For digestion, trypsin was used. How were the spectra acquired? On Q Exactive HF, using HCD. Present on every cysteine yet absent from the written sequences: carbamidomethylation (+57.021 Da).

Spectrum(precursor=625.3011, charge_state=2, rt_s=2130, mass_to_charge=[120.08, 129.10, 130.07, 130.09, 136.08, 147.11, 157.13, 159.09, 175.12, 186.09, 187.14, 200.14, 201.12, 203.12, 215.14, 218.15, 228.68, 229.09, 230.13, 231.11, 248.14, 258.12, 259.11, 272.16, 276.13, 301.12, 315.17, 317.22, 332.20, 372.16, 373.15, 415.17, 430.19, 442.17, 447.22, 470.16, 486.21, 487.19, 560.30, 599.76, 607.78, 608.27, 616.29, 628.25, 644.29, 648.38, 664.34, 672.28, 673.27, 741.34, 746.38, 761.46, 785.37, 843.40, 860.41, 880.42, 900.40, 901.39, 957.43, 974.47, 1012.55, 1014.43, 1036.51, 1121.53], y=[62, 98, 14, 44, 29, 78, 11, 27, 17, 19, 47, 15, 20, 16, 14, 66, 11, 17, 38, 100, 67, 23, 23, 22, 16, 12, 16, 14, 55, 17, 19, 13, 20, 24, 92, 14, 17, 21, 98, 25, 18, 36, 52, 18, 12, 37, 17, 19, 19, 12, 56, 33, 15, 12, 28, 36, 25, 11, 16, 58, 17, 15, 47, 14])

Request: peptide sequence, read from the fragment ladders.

A precursor at m/z 625.3011 with charge 2+ means a neutral mass of 1248.588 Da.

y ladder, read from the C-terminal end, beginning with water plus a proton (19.018):
y1 147.11: +128.09 = K
y2 218.15: +71.04 = A
y3 332.20: +114.05 = N
y4 447.22: +115.02 = D
y5 560.30: +113.08 = L/I
y6 746.38: +186.08 = W
y8 974.47: +228.09 = a gap that could be M + P, or N + N
y9 1121.53: +147.06 = F
Last y ion to whole peptide (MH+): 128.06 = Q

Reading, N- to C-terminus: QF<228.09>WLDNAK (unresolved stretches are given as masses). Any L could be I.

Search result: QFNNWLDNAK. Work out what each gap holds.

- NN: calculated 228.086, observed 228.09
Calculated mass 1248.589 Da; observed 1248.588 Da.

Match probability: 0.99
Labelled peaks:
| m/z | ion |
|---|---|
| 120.08 | Imm-F |
| 129.10 | y1-H2O |
| 130.09 | y1-NH3 |
| 147.11 | y1 |
| 159.09 | Imm-W |
| 200.14 | y2-H2O |
| 201.12 | y2-NH3 |
| 218.15 | y2 |
| 229.09 | NN internal |
| 248.14 | a2 |
| 258.12 | b2-H2O |
| 259.11 | b2-NH3 |
| 276.13 | b2 |
| 315.17 | y3-NH3 |
| 332.20 | y3 |
| 372.16 | b3-H2O |
| 373.15 | b3-NH3 |
| 430.19 | y4-NH3 |
| 447.22 | y4 |
| 486.21 | b4-H2O |
| 487.19 | b4-NH3 |
| 560.30 | y5 |
| 616.29 | p-H2O 2+ |
| 672.28 | b5-H2O |
| 673.27 | b5-NH3 |
| 746.38 | y6 |
| 785.37 | b6-H2O |
| 843.40 | y7-NH3 |
| 900.40 | b7-H2O |
| 901.39 | b7-NH3 |
| 957.43 | y8-NH3 |
| 974.47 | y8 |
| 1014.43 | b8-H2O |
| 1121.53 | y9 |